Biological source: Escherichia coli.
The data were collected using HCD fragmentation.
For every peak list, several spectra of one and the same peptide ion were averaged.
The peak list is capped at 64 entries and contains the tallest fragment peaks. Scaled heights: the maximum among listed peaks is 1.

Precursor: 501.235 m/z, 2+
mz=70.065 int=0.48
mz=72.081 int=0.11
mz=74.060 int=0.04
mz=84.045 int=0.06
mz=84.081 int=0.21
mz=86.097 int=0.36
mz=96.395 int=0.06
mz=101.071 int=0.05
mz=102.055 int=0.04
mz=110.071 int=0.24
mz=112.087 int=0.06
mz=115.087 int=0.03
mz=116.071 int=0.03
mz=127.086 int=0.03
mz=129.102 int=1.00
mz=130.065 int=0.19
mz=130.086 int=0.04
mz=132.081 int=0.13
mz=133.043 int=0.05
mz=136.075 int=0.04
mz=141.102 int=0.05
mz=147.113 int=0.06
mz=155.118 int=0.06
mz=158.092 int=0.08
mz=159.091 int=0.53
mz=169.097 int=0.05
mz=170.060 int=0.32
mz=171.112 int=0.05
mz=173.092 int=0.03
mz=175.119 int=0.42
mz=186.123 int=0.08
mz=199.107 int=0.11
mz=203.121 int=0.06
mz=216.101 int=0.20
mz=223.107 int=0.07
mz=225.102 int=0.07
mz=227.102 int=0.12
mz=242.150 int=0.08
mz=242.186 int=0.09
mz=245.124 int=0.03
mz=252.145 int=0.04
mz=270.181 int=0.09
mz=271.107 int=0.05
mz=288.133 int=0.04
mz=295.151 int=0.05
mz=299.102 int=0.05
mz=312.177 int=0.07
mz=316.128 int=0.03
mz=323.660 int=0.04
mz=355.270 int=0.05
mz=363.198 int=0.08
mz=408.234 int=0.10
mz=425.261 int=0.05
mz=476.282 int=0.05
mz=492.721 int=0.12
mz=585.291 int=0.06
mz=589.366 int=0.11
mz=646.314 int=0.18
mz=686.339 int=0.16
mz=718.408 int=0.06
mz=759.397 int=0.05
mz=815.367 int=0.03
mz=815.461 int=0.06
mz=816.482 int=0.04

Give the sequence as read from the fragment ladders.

The 2+ precursor at m/z 501.235 corresponds to a neutral mass of 1000.455 Da.

y ladder, starting at 19.018 for water plus a proton, read from the C-terminus:
y1 175.119: +156.101 = R
y2 312.177: +137.058 = H
y3 425.261: +113.084 = L/I
y ion 585.291: +160.030 = a gap that fits C + G (order open)
y ion 686.339: +101.048 = T
Taking the last y ion from MH+ leaves 315.12 = a gap that fits E + W (order open)

So far the sequence reads [315.12 Da]T[160.030 Da]LHR, with masses in place of the unread parts. L stands for leucine or isoleucine, which have the same mass.

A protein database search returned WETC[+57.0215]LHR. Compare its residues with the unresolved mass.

- WE: calculated 315.122, observed 315.12
- C[+57.0215]: calculated 160.031, observed 160.030
Peptide mass: 1000.455 Da (calculated).

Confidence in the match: 99%
Fragment matches: y1 = 175.119 | y2 = 312.177 | y3 = 425.261 | y4 = 585.291 | y5 = 686.339 | b2 = 316.128 | y1-NH3 = 158.092 | y2-NH3 = 295.151 | y3-NH3 = 408.234 | a2 = 288.133 | precursor-NH3(2+) = 492.721 | imm. T = 74.060 | imm. E-H2O = 84.045 | imm. L/I = 86.097 | imm. E = 102.055 | imm. H = 110.071 | imm. R-NH3 = 112.087 | imm. C(cam) = 133.043 | imm. W = 159.091